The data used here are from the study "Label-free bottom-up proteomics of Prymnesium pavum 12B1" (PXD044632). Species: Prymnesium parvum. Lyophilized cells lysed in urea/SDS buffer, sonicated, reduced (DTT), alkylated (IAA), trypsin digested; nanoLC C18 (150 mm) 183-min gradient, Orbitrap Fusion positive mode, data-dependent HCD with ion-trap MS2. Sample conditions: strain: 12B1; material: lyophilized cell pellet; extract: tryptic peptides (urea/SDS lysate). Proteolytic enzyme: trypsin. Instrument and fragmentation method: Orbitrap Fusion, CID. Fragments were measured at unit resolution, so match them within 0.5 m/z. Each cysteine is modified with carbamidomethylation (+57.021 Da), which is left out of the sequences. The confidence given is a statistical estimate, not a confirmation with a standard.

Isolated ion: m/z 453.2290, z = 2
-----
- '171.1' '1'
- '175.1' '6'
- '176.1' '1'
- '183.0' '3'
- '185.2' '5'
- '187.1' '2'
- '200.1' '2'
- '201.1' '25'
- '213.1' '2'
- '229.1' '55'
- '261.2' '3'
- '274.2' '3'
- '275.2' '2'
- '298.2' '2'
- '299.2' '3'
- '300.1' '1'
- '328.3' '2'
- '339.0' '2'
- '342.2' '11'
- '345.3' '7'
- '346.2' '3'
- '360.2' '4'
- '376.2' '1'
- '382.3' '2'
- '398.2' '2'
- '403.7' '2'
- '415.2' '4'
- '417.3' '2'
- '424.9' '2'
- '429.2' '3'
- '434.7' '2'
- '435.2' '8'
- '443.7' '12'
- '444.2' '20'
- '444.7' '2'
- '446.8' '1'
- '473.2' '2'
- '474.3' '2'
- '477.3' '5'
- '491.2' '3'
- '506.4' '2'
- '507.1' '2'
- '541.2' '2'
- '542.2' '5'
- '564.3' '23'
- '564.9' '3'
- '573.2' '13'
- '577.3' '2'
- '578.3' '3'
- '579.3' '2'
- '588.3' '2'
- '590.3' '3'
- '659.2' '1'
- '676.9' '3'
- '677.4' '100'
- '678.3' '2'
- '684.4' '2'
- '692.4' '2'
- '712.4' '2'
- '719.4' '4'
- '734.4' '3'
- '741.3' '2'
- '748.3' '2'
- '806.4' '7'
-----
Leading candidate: VELSTDGGK
Probability: 99%
Not ruled out: none
Mods: none
Elemental formula: C37H64N10O16
Error: -7.4 ppm
Matched intensity: 63%
Cleavages seen: 5 of 8
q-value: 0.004
Protein: Nitrate reductase (AB1Y20_022761, A0AB34JHZ0)
Protein's organism: Prymnesium parvum
Observed mass: 904.443 Da
Order taken from the database: T5-D6, G7-K9
Ion assignments:
187.1  y2-NH3
201.1  a2
229.1  b2
261.2  y3
342.2  b3
429.2  b4
444.2  precursor-H2O(2+)
477.3  y5
564.3  y6
677.4  y7
678.3  y7 13C
806.4  y8